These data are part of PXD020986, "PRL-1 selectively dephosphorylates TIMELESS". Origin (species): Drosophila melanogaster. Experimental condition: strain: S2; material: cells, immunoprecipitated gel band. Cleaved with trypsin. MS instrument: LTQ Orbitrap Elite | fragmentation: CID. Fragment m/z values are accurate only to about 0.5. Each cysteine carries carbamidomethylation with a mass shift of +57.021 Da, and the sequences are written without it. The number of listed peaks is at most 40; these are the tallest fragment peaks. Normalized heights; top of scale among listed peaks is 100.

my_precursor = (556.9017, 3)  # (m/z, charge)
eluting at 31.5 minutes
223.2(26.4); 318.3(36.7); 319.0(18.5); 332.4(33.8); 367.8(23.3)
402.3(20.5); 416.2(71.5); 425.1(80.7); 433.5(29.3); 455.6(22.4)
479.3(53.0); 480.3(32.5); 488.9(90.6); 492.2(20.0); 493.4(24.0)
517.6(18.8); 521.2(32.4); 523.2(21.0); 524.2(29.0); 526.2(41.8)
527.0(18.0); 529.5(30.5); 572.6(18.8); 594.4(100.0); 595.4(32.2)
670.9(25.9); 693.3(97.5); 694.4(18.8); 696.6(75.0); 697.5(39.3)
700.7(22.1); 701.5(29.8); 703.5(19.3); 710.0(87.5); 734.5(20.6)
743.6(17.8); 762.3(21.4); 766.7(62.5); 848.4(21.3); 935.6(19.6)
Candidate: HICDHANQVDCSGR (confidence 99%)
Formula: C64H101N25O24S2
Precursor mass error: -3.6 ppm
Intensity explained: 61%
Bonds covered: 10 of 13
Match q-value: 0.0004
Organism: Drosophila melanogaster
Ion assignments: 319.0 (y3); 479.3 (y4); 594.4 (y5); 693.3 (y6); 935.6 (y8); 572.6 (y10^2); 710.0 (y12^2); 766.7 (y13^2); 526.2 (b4); 332.4 (b5^2); 734.5 (b6); 367.8 (b6^2); 848.4 (b7); 425.1 (b7^2); 488.9 (b8^2); 402.3 (y7-18^2); 529.5 (b9-18^2); 223.2 (a2); 527.0 (b4 M+1); 595.4 (y5 M+1); 694.4 (y6 M+1)